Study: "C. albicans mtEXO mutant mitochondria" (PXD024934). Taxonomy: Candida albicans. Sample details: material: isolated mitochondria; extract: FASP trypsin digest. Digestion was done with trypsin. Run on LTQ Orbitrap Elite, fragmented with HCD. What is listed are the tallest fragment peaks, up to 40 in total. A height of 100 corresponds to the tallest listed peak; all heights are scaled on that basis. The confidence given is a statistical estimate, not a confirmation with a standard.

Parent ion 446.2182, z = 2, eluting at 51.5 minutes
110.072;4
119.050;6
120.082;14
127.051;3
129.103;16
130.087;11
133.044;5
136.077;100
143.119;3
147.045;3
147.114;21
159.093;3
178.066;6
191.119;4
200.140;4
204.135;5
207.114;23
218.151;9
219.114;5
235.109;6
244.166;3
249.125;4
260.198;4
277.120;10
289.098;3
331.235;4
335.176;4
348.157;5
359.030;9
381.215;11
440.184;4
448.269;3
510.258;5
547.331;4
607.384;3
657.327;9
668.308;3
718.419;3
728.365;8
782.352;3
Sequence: YAFEYAK
Probability: 99%
Formula: C44H58N8O12 | Calculated monoisotopic mass: 890.4174 Da | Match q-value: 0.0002 | Taxon: Candida albicans
Identified fragments: 120.082 immonium F, 129.103 y1-H2O, 130.087 y1-NH3, 136.077 immonium Y, 147.114 y1, 191.119 internal AF-CO, 200.140 y2-H2O, 207.114 a2, 218.151 y2, 219.114 internal AF, 235.109 b2, 249.125 internal FE-CO, 277.120 internal FE, 348.157 internal AFE, 381.215 y3, 440.184 internal FEY, 510.258 y4, 657.327 y5, 728.365 y6